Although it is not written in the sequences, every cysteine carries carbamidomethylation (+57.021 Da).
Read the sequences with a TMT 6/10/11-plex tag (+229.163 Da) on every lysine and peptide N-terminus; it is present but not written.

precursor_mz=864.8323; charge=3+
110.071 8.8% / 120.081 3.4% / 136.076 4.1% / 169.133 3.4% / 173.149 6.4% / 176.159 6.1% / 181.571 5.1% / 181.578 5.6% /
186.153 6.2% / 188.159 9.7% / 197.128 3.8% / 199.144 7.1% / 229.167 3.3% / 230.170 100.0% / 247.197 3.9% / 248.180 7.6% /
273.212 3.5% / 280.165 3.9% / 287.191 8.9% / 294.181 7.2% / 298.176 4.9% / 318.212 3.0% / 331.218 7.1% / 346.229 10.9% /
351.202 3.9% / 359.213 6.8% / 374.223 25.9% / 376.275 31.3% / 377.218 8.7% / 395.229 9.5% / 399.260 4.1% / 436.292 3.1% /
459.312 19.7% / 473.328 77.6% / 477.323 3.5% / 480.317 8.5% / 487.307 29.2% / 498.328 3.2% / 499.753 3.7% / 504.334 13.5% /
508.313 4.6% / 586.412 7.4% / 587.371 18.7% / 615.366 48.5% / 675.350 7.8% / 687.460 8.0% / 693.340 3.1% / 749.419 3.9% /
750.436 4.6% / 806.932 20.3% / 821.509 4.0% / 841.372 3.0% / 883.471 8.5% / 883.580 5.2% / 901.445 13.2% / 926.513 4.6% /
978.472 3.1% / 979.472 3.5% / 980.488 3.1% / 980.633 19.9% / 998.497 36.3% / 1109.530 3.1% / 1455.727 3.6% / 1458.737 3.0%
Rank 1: GSLQPPESKDDPPVTLPK - 99%
Chemical formula: C108[13C]12H197N24[15N]3O35; Monoisotopic mass: 2591.4779 Da; Bonds covered: 11 of 17; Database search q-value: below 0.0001; Source protein: Amyloid beta precursor like protein 1 (Aplp1, Q03157); Position in protein: 512-529; Protein's organism: Mus musculus; Precursor neutral mass: 2591.475 Da; Residues whose order the peaks leave open: P5-D10, P13-V14
Marked peaks:
230.17,intact tag
473.33,y2
615.37,b4
376.28,y1
487.31,b3
374.22,b2
806.93,b11²⁺
980.63,y7
459.31,a3
587.37,a4
901.45,int(PESKDD)
346.23,a2
395.23,int(PPVT)
287.19,b1
883.47,int(PPESKD)
687.46,y4
675.35,int(SKDD)
586.41,y3
294.18,int(PPV)
883.58,y6
298.18,int(PVT)
508.31,int(PPVTL)
749.42,b10²⁺
280.17,int(PVT-H2O)
197.13,int(PV)
169.13,int(PV-CO)

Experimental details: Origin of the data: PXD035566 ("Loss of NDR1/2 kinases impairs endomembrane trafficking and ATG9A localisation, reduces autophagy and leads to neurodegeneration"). Origin (species): Mus musculus. The study asks how loss of the kinases NDR1 and NDR2 in neurons affects brain proteostasis, endocytosis and autophagy. Hippocampi from five neuron-specific Ndr1/2 double knockout mice and five control littermates at postnatal day 20 were TMT 10-plex labelled and analysed for total proteome and phosphoproteome. Only two runs are deposited: one high-pH fraction of the total proteome acquired with two fragmentation methods. Experimental condition: strain: C57BL/6J background; material: hippocampus; time: postnatal day 20; extract: total proteome (phospho-enrichment flow-through), high-pH reversed-phase fraction; tmt mix: 5 control and 5 Ndr1/2 double knockout hippocampi; fraction: high-pH fraction 4. Proteolysis: trypsin. Acquisition details: instrument Orbitrap Eclipse, fragmentation HCD.